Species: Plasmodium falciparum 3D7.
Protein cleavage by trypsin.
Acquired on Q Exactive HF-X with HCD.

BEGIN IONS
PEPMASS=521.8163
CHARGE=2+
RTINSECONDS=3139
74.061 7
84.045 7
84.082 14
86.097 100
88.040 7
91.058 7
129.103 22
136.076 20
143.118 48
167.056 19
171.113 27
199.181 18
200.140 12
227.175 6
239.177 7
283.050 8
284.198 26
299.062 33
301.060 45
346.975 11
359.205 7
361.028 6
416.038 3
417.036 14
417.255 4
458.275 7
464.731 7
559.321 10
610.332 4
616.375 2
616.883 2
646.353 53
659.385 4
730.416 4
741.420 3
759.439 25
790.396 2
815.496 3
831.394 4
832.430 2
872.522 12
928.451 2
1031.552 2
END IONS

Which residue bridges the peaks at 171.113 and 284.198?
Delta = 113.085; match: leucine or isoleucine (L/I) (residue mass 113.084).

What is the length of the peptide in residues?
Residues: 10.

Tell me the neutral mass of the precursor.
From (m/z − 1.00728) × 2 we get 1041.618 Da.

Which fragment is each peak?
m/z 359.21: y3 +SPR
m/z 458.28: y4 +V
m/z 559.32: y5 +T
m/z 646.35: y6 +S
m/z 759.44: y7 +L
m/z 872.52: y8 +L
m/z 171.11: b2 +GI
m/z 284.20: b3 +L
m/z 741.42: y7-18
m/z 143.12: a2
m/z 199.18: internal IL-28
m/z 227.18: internal IL
m/z 74.06: imm T
m/z 86.10: imm L/I

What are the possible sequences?
GILLSTVSPR, very strong

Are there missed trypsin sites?
No missed sites.

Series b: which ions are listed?
b2 and b3.

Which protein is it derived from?
THUMP domain-containing protein (PF3D7_1249100, Q8I4U3), residues 34 to 43.

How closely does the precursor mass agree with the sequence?
The expected m/z is 521.8164, making the error -0.2 ppm.